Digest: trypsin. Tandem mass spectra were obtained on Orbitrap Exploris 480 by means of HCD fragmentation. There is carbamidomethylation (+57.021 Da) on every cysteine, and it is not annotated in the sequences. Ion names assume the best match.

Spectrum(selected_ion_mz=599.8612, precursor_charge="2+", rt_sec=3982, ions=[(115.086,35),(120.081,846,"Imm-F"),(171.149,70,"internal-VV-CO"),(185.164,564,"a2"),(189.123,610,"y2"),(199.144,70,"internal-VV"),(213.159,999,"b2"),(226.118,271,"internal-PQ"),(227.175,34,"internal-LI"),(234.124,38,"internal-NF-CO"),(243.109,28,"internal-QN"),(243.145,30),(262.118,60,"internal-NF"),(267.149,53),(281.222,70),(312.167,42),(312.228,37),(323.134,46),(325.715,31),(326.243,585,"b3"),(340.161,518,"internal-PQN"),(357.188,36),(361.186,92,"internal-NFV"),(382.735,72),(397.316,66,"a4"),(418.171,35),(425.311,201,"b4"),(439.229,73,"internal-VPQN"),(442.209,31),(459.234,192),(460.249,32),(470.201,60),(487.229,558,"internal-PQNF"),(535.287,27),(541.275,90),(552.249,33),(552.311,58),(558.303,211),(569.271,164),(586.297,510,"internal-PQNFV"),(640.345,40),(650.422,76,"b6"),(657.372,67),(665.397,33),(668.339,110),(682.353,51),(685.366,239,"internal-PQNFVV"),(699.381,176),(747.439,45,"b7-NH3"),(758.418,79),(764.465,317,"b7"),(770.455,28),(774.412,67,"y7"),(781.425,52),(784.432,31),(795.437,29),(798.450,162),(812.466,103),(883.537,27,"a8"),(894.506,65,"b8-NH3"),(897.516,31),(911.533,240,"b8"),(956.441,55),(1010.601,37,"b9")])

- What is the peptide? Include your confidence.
  VLIVPQNFVVA
Certainty: confident, 99%
Could also be: none in contention

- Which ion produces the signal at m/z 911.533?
  m/z: 911.533 | Ion: b8 | Description: the first 8 residues (VLIVPQNF), charge 1+

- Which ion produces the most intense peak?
  The m/z 213.159 peak is b2, meaning the first 2 residues (VL), charge 1+.